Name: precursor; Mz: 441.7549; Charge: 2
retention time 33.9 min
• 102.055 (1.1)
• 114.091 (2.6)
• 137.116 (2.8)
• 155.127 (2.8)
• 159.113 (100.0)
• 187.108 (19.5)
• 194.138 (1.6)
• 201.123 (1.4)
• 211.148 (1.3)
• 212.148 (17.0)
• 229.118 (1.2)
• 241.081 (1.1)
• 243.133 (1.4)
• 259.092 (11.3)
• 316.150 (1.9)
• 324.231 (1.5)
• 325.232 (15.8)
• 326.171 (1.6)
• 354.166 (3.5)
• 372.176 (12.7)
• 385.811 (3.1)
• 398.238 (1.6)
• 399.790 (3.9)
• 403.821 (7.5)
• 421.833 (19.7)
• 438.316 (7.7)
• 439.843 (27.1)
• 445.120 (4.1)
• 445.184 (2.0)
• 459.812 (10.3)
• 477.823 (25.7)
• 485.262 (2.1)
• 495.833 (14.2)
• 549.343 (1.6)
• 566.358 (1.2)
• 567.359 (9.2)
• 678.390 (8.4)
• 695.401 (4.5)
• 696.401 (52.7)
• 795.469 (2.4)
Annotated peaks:
- 155.127: y1 +K[+8.0142]
- 212.148: y2 +G
- 325.232: y3 +L
- 438.316: y4 +I
- 567.359: y5 +E
- 696.401: y6 +E
- 795.469: y7 +V
- 398.238: y7^2
- 187.108: b2 +SV
- 316.150: b3 +E
- 137.116: y1-H2O
- 194.138: y2-H2O
- 211.148: y4-NH3^2
- 549.343: y5-H2O
- 678.390: y6-H2O
- 159.113: a2
- 201.123: internal-VE-CO
- 229.118: internal-VE
- 241.081: internal-EE-H2O
- 243.133: internal-EI
- 259.092: internal-EE
- 354.166: internal-EEI-H2O
- 372.176: internal-EEI
- 485.262: internal-EEIL
- 102.055: immonium E
Possible identities:
1. SVEEILGK[+8.0142] | 0.99
Modified residues: a heavy SILAC label on K8
Elemental formula: C32[13C]6H67N7[15N]2O14
Matched intensity: 69%
Bonds covered: 7 of 7
Protein match: Small ribosomal subunit protein uS5 (rpsE, P0A7W3)
Position in protein: 160-167
Taxon: Escherichia coli
Precursor neutral mass: 881.495 Da
Stretches of unproven order: none

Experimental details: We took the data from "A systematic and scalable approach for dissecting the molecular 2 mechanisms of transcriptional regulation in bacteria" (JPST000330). The sample was obtained from Escherichia coli. Digestion: trypsin. The peptide ions were fragmented by HCD; the mass spectrometer was LTQ Orbitrap Elite.